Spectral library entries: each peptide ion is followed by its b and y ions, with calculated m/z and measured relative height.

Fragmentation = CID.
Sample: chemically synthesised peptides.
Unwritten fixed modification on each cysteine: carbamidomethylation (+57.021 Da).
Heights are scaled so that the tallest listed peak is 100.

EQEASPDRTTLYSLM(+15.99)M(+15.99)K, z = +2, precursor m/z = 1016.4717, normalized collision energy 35
943.419	100 = b(16)^2,
1391.644	50 = b(12),
1228.580	30 = b(11),
1275.644	30 = y(10),
641.300	20 = y(5),
804.363	20 = y(6),
823.400	20 = y(14)^2,
887.921	20 = y(15)^2,
1591.760	20 = b(14)

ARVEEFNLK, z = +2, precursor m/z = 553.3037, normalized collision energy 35
846.410	100 = b(7),
959.495	74 = b(8),
585.299	58 = b(5),
521.308	50 = y(4),
732.367	34 = b(6),
456.257	27 = b(4),
878.462	19 = y(7),
650.351	18 = y(5),
260.197	14 = y(2),
480.251	11 = b(8)^2,
374.240	9 = y(3),
423.709	9 = b(7)^2,
517.785	9 = y(8)^2,
779.393	8 = y(6),
228.146	6 = b(2),
366.687	4 = b(6)^2,
439.735	4 = y(7)^2,
261.158	3 = y(4)^2,
327.214	3 = b(3),
293.153	2 = b(5)^2

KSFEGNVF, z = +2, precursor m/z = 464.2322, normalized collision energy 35
762.378	100 = b(7),
166.086	40 = y(1),
381.693	12 = b(7)^2,
436.219	12 = y(4),
663.310	12 = b(6),
492.245	10 = b(4),
265.155	7 = y(2),
363.203	2 = b(3),
565.262	2 = y(5),
216.134	1 = b(2),
549.267	1 = b(5),
712.330	1 = y(6)

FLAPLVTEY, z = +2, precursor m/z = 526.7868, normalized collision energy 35
641.402	100 = b(6),
412.171	76 = y(3),
871.492	14 = b(8),
721.377	11 = y(6),
332.197	6 = b(3),
182.081	5 = y(1),
261.160	4 = b(2),
742.450	4 = b(7),
511.240	3 = y(4),
542.334	3 = b(5),
311.124	2 = y(2)

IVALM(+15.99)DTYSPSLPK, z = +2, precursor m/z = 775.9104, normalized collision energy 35
541.334	100 = y(5),
628.366	76 = y(6),
1154.540	63 = y(10),
1007.504	59 = y(9),
1307.655	58 = b(12),
669.834	47 = y(12)^2,
244.166	37 = y(2),
1338.661	37 = y(12),
791.430	34 = y(7),
634.316	29 = y(11)^2,
1010.486	29 = b(9),
923.454	28 = b(8),
892.477	25 = y(8),
1267.624	21 = y(11),
284.197	17 = b(3),
577.774	16 = y(10)^2,
544.316	12 = b(5),
760.391	12 = b(7),
659.343	11 = b(6),
719.368	10 = y(13)^2,
397.281	9 = b(4),
357.250	6 = y(3),
1194.571	6 = b(11),
446.742	5 = y(8)^2,
444.282	2 = y(4),
1107.539	1 = b(10)

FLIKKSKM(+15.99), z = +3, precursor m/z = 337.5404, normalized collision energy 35
375.731	100 = y(6)^2,
432.273	56 = y(7)^2,
261.160	16 = b(2),
423.284	11 = b(7)^2,
509.275	8 = y(4),
319.189	6 = y(5)^2,
381.180	4 = y(3),
166.053	3 = y(1),
255.141	2 = y(4)^2,
315.721	2 = b(5)^2,
637.370	2 = y(5),
251.673	1 = b(4)^2

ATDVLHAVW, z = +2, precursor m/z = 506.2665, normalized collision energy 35
807.436	100 = b(8),
205.097	39 = y(1),
839.441	16 = y(7),
625.346	11 = y(5),
404.222	7 = b(8)^2,
708.367	6 = b(7),
387.187	5 = b(4),
304.166	4 = y(2),
724.414	4 = y(6),
173.092	3 = b(2),
288.119	3 = b(3),
637.330	3 = b(6),
470.748	2 = y(8)^2,
512.262	2 = y(4),
375.203	1 = y(3),
420.224	1 = y(7)^2

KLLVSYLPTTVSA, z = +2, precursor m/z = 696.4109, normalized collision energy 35
817.518	100 = b(7),
575.304	83 = y(6),
651.887	78 = b(12)^2,
608.371	61 = b(11)^2,
1215.735	43 = b(11),
704.434	31 = b(6),
454.339	29 = b(4),
688.388	23 = y(7),
1116.666	22 = b(10),
541.371	19 = b(5),
938.483	19 = y(9),
558.837	18 = b(10)^2,
1015.619	10 = b(9),
851.451	5 = y(8),
1037.551	5 = y(10),
276.155	4 = y(3),
355.270	4 = b(3),
377.203	2 = y(4),
914.571	2 = b(8),
1150.635	2 = y(11)